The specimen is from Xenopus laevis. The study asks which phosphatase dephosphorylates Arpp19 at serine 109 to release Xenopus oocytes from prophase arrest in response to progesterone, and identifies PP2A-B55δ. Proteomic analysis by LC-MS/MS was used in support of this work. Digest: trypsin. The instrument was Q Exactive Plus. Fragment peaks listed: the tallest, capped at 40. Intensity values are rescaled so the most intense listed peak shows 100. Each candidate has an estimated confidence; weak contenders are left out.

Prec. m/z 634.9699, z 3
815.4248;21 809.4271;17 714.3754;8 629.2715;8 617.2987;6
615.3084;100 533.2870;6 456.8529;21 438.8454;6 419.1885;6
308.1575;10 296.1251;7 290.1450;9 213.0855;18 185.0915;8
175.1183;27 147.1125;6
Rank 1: ETPDTLSDTQTVPVEDR
Assignment confidence: probable, 90%
Next best: none in contention
Calculated mass: 1901.8854 Da
Precursor mass error: +1.3 ppm
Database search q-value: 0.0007
Protein match: E3 ubiquitin-protein ligase listerin (ltn1.L, A0A1L8HCQ9)
Protein's organism: Xenopus laevis
Order not fixed by the main ion series: E1-Q10, P13-V14
Peak identities:
y1 175.1183
y2 290.1450
y3 419.1885
y5 615.3084
y5 2+ 308.1575
y6 714.3754
y7 815.4248
b2-H2O 213.0855
internal PDTLSD 629.2715